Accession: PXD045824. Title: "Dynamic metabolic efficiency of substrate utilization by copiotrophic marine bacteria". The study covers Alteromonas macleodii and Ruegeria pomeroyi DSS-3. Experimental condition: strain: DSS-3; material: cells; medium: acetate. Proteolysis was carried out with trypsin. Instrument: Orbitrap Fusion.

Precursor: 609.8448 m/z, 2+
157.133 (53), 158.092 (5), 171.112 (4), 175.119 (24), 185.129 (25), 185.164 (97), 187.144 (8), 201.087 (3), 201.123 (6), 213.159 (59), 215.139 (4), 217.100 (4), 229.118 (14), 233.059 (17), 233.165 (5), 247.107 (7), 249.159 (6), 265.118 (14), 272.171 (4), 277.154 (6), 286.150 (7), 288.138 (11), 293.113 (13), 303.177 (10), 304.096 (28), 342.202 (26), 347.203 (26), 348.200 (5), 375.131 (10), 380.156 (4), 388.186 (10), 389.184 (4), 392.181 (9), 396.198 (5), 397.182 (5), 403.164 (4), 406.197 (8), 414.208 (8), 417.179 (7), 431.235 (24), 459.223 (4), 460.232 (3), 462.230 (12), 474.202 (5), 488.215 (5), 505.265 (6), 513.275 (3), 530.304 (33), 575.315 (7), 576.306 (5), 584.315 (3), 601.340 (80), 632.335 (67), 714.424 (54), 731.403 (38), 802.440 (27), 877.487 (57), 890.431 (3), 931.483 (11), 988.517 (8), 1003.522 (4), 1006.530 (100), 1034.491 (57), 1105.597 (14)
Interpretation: IVEYLAVQQR
Posterior probability: 99%
Modifications: none
Matched intensity: 66%
Bond coverage: 9 of 9
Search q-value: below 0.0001
From protein: Lon protease (lon, Q5LQ83)
Residues: 332-341
Residues the ladder does not order: none
Peaks accounted for: y8 at 1006.530, a2 at 185.164, y5 at 601.340, b2 at 213.159, y7 at 877.487, y6 at 714.424, int. LA-CO at 157.133, y4 at 530.304, b3 at 342.202, int. LA at 185.129, y3 at 431.235, y1 at 175.119, y9 at 1105.597, int. VE at 229.118, int. EY-CO at 265.118, int. EY at 293.113, int. EYL-H2O at 388.186, y2 at 303.177, int. VEY at 392.181, int. EYL at 406.197, y8-H2O at 988.517, y3-NH3 at 414.208, y2-NH3 at 286.150, int. YL at 277.154, b4 at 505.265, int. YL-CO at 249.159, int. VE-CO at 201.123, y1-NH3 at 158.092, int. AV at 171.112, y4-NH3 at 513.275, y5-NH3 at 584.315